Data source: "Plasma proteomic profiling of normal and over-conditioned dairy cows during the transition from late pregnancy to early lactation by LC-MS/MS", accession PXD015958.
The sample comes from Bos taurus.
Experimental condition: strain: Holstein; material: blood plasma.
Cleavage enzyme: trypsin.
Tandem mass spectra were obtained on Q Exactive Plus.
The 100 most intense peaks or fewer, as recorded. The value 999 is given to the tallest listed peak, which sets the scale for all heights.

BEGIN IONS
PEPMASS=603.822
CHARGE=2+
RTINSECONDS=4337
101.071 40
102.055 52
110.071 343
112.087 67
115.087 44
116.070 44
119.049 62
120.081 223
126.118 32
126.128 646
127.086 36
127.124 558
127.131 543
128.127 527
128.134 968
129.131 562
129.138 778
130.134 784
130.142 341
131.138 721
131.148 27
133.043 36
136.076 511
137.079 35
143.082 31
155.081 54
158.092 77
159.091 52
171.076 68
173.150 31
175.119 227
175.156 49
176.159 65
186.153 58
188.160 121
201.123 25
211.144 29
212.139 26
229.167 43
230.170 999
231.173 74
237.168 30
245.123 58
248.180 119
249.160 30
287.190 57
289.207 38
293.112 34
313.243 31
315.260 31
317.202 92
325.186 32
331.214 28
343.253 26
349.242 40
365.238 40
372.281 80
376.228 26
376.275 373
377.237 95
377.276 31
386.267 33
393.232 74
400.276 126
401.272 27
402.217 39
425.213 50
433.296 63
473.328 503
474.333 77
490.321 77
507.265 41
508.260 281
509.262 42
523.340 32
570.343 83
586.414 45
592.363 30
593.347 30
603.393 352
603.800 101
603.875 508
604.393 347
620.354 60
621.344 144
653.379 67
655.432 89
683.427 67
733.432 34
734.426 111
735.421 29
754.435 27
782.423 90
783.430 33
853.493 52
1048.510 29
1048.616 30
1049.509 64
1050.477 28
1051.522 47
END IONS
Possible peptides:
  (tmt)-FLYEYSR | confident, 99%
Chemical formula: C55[13C]4H84N11[15N]O15 | Calculated monoisotopic mass: 1205.6284 Da | Explained intensity: 61% | Bond coverage: 5 of 6 | Measured neutral mass: 1205.629 Da
Peaks accounted for:
  102.06 E immonium
  112.09 R-NH3 immonium
  120.08 F immonium
  126.12 reporter ion
  126.13 reporter ion
  127.12 reporter ion
  127.13 reporter ion
  128.13 reporter ion
  128.13 reporter ion
  129.13 reporter ion
  129.14 reporter ion
  130.13 reporter ion
  130.14 reporter ion
  131.14 reporter ion
  131.15 reporter ion
  136.08 Y immonium
  137.08 Y immonium M+1
  158.09 y1-NH3
  175.12 y1
  230.17 intact tag
  231.17 intact tag M+1
  245.12 y2-NH3
  349.24 a1
  377.24 b1
  425.21 y3
  490.32 b2
  653.38 b3
  754.44 a4
  782.42 b4
  783.43 b4 M+1